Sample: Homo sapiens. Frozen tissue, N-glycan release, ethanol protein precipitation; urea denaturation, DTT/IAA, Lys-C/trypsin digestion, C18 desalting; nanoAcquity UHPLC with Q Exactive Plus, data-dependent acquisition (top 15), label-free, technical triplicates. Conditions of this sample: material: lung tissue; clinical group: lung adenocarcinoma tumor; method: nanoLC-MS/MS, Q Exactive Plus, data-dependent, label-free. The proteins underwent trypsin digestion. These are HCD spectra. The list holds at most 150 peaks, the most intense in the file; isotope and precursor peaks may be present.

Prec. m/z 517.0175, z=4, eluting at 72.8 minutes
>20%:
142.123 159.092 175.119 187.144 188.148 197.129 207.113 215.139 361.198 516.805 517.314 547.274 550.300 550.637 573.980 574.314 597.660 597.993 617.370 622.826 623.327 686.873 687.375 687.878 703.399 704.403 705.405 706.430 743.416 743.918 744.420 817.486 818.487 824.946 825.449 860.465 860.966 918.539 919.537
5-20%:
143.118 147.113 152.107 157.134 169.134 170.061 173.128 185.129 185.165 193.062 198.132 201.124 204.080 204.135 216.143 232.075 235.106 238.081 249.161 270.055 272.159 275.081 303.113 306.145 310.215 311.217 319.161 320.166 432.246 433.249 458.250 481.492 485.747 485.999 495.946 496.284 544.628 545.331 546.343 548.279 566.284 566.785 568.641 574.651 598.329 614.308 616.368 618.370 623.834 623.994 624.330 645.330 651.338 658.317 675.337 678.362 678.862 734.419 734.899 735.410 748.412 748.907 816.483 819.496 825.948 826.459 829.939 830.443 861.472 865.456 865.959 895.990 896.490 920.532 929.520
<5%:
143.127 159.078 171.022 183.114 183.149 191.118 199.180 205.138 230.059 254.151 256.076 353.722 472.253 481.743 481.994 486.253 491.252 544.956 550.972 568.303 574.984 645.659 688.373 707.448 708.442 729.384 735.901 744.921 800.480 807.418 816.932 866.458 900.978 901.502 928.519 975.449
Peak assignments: 175.119 (y1 +R), 361.198 (y2 +W), 547.274 (y3 +W), 675.337 (y4 +Q), 566.284 (y7++ +RNW), 622.826 (y8++ +L), 686.873 (y9++ +K), 458.250 (y9+++), 743.416 (y10++ +L), 495.946 (y10+++), 824.946 (y11++ +Y), 550.300 (y11+++), 860.465 (y12++ +A), 573.980 (y12+++), 895.990 (y13++ +A), 597.660 (y13+++), 275.081 (b2 +NC(cam)), 658.317 (y4-NH3), 614.308 (y8-NH3++), 678.362 (y9-NH3++), 734.899 (y10-NH3++), 303.113 (internal C(cam)AA), 306.145 (internal AAY), 159.092 (Imm-W), 496.284 (y10+++ iso1), 548.279 (y3 iso1), 550.637 (y11+++ iso1), 550.972 (y11+++ iso2), 566.785 (y7++ iso1), 574.314 (y12+++ iso1), 574.651 (y12+++ iso2), 574.984 (y12+++ iso3), 597.993 (y13+++ iso1), 598.329 (y13+++ iso2), 623.327 (y8++ iso1), 623.834 (y8++ iso2), 624.330 (y8++ iso3), 678.862 (y9-NH3++ iso1), 687.375 (y9++ iso1), 687.878 (y9++ iso2), 743.918 (y10++ iso1), 744.420 (y10++ iso2), 744.921 (y10++ iso3), 825.449 (y11++ iso1), 825.948 (y11++ iso2), 860.966 (y12++ iso1), 861.472 (y12++ iso2), 896.490 (y13++ iso1)
Call: NC(cam)AAYLKLRNWQWWR, probability 99%
Formula: C96H137N29O21S
Theoretical neutral mass: 2064.0265 Da
Precursor error: +7.0 ppm
Precursor neutral mass: 2064.041 Da